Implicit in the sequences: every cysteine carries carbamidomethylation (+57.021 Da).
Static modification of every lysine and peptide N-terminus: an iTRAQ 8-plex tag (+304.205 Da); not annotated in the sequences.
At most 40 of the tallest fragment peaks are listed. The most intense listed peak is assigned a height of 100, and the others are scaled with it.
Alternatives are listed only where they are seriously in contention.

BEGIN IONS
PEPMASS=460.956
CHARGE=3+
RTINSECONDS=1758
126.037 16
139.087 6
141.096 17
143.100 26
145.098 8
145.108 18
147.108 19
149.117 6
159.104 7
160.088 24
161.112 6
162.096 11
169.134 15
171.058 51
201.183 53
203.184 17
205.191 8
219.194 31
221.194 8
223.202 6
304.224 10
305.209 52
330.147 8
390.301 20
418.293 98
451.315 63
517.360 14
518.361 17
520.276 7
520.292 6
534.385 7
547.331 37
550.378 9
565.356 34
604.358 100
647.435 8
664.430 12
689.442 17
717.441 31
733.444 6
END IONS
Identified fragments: 305.21: whole tag | 390.30: a(1)+ | 418.29: b(1)+ | 451.32: y(1)+ | 547.33: b(2)+ | 565.36: y(2)+ | 604.36: b(3)+ | 664.43: y(3)+ | 689.44: a(4)+ | 717.44: b(4)+
Best match: LEGIVNK, high, 99%
Chemical formula: C48[13C]14H109N15[15N]2O17 | Theoretical neutral mass: 1379.8598 Da | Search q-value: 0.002 | Source protein: 26S proteasome non-ATPase regulatory subunit 1 (Psmd1, Q3TXS7) | Residues: 130-136 | Protein's organism: Mus musculus | Order taken from the database: none

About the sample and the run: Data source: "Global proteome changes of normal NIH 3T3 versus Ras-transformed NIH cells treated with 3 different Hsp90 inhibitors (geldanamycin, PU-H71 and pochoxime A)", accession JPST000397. The sample derives from Mus musculus. Conditions of this sample: material: cultured fibroblast cells; time: 24 h treatment; medium: DMEM with 10% fetal bovine serum; mixed in run: normal NIH-3T3 and Ras-transformed NIH-3T3 cells treated with vehicle (DMSO), geldanamycin, PU-H71 or pochoxime A. The protease used was trypsin. The peptides were measured on TripleTOF 5600.